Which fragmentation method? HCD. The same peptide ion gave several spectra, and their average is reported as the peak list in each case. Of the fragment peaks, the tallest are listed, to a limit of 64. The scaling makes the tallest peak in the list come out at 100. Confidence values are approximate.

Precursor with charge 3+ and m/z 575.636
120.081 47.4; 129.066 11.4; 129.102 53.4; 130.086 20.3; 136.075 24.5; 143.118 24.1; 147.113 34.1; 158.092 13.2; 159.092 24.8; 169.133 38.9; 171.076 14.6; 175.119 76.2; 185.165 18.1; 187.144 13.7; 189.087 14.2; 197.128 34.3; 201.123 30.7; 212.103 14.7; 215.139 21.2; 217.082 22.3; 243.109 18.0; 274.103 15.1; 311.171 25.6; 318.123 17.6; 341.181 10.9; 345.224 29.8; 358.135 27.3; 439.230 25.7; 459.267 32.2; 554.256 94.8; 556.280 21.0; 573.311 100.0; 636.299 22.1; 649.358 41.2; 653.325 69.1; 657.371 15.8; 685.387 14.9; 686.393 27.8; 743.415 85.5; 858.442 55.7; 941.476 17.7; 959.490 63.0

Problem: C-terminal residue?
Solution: R (arginine).

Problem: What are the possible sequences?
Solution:
1. PVNQDVITDGLNNGIR, 99%

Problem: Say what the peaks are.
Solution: y1-NH3 at 158.092, a2 at 169.133, y1 at 175.119, internal-IT-CO at 187.144, internal-TD-CO at 189.087, b2 at 197.128, internal-IT at 215.139, internal-TD at 217.082, internal-NQ at 243.109, internal-TDG at 274.103, b3 at 311.171, y3 at 345.224, internal-NQD at 358.135, b4 at 439.230, y4 at 459.267, b5 at 554.256, y5-NH3 at 556.280, y5 at 573.311, b6-NH3 at 636.299, b6 at 653.325, y6 at 686.393, y7 at 743.415, y8 at 858.442, y9-H2O at 941.476, y9 at 959.490

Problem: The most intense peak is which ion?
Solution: The peak at m/z 573.311 belongs to y5, i.e. the last 5 residues (NNGIR), charge 1+.